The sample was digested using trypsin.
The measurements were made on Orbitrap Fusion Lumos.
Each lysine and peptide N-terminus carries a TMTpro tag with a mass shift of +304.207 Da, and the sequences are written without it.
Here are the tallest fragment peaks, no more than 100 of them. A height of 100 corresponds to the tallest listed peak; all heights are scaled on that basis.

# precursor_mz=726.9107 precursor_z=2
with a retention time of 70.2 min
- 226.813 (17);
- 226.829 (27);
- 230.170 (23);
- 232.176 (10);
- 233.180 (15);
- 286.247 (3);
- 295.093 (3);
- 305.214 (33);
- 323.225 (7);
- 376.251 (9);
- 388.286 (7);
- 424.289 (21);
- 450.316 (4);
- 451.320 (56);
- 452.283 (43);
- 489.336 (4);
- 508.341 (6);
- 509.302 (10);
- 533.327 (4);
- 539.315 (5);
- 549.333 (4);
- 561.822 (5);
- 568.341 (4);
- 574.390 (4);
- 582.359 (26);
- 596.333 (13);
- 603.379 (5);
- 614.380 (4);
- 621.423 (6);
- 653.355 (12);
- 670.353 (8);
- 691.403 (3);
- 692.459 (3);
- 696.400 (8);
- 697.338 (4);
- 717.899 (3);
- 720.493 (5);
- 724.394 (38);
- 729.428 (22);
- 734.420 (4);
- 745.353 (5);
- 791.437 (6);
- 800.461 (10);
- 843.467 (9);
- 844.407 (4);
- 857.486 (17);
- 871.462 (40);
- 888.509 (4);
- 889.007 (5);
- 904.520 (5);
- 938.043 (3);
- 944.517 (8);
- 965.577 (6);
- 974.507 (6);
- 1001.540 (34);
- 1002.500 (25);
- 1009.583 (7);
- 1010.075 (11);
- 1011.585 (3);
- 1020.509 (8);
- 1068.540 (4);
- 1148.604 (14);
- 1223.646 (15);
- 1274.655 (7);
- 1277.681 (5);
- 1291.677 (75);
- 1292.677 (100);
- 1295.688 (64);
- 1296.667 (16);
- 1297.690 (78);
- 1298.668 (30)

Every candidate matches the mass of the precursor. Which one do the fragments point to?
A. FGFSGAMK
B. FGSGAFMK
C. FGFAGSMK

B

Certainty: 99%
Explained peaks:
ion	m/z
cleaved tag	305.214
a1	424.289
y1	451.320
b1	452.283
b2	509.302
a3	568.341
y2	582.359
b3	596.333
b4	653.355
a5	696.400
parent-H2O++	717.899
b5	724.394
y3	729.428
y4	800.461
a6	843.467
y5	857.486
b6	871.462
y6	944.517
a7	974.507
y7	1001.540
b7	1002.500